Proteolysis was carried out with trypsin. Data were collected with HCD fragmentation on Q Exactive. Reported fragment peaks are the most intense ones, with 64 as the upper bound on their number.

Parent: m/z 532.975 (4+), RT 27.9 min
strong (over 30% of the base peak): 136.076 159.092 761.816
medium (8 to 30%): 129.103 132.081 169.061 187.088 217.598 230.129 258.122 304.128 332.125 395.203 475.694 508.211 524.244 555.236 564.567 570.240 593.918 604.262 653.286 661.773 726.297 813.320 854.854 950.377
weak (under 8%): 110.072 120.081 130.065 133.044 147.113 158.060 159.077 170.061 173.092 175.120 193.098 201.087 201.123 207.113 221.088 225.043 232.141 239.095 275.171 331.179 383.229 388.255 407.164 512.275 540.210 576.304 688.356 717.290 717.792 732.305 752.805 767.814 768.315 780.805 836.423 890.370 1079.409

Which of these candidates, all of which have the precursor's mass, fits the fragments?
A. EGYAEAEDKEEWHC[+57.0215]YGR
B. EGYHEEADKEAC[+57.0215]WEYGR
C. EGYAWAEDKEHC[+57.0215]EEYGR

EGYAWAEDKEHC[+57.0215]EEYGR, labeled C. The b and y ions that match come to 8 for A, 6 for B and 20 for C.

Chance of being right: 99%
Peak annotations: 175.120 is y1 +R | 232.141 is y2 +G | 395.203 is y3 +Y | 524.244 is y4 +E | 653.286 is y5 +E | 813.320 is y6 +C[+57.0215] | 407.164 is y6^2 | 950.377 is y7 +H | 475.694 is y7^2 | 1079.409 is y8 +E | 540.210 is y8^2 | 604.262 is y9^2 +K | 661.773 is y10^2 +D | 726.297 is y11^2 +E | 761.816 is y12^2 +A | 508.211 is y12^3 | 854.854 is y13^2 +W | 570.240 is y13^3 | 890.370 is y14^2 +A | 593.918 is y14^3 | 717.290 is y11-18^2 | 717.792 is y11-17^2 | 752.805 is y12-18^2 | 169.061 is b2-18 | 332.125 is b3-18 | 159.077 is a2 | 173.092 is internal-AE-28 | 201.087 is internal-AE | 230.129 is internal-AW-28 | 258.122 is internal-AW | 555.236 is internal-KEHC[+57.0215] | 110.072 is Imm-H | 133.044 is Imm-C(cam) | 136.076 is Imm-Y | 159.092 is Imm-W